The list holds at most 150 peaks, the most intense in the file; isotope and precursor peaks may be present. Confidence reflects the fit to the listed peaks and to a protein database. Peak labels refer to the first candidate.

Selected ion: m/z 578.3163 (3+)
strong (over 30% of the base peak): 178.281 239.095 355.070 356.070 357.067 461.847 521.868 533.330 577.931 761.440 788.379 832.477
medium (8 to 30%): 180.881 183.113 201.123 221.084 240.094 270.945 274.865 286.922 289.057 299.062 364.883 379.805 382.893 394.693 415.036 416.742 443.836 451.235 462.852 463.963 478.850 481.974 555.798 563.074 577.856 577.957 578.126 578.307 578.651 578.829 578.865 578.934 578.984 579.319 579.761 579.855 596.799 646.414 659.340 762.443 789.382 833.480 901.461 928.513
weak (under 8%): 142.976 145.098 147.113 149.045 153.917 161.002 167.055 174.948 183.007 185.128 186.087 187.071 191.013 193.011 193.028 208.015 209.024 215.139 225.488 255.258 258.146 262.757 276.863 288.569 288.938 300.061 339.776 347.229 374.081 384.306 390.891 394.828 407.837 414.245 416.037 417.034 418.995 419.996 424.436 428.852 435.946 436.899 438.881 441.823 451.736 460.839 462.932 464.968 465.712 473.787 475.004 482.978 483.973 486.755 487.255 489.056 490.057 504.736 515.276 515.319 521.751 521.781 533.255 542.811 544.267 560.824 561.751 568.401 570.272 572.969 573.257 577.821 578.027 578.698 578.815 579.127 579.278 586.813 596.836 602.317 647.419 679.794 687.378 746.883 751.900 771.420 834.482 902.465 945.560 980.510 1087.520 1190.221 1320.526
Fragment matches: 147.113 -> y1, 347.229 -> y3, 533.330 -> y5, 646.414 -> y6, 761.440 -> y7, 832.477 -> y8, 416.742 -> y8^2+, 945.560 -> y9, 602.317 -> b6, 659.340 -> b7, 788.379 -> b8, 394.693 -> b8^2+, 901.461 -> b9, 451.235 -> b9^2+, 486.755 -> b10^2+, 1087.520 -> b11, 544.267 -> b11^2+, 215.139 -> y4-17^2+, 515.319 -> y5-18, 451.736 -> b9^2+ 13C, 487.255 -> b10^2+ 13C, 647.419 -> y6 13C, 762.443 -> y7 13C, 789.382 -> b8 13C, 833.480 -> y8 13C, 834.482 -> y8 13C2, 902.465 -> b9 13C
Sequence: KVSESAGEIADISVTVK, 99%
Chemical formula: C74H129N19O28 | Calculated monoisotopic mass: 1731.9254 Da | Precursor error: +0.9 ppm | Bonds covered: 9 of 16 | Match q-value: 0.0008 | Protein match: Putative sensory transducer protein YfmS (yfmS, O06477) | Measured neutral mass: 1731.927 Da | Order taken from the database: K1-A6, S13-V14, T15-V16

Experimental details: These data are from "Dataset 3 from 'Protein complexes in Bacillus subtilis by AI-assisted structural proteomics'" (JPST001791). Sample organism: Bacillus subtilis subsp. subtilis str. 168. Experimental condition: strain: 168; material: cells, soluble proteome; treatment: in-cell crosslinking with DSSO; extract: crosslinked peptides enriched by cation exchange and size exclusion chromatography. Enzyme: trypsin. The instrument was Orbitrap Fusion Lumos.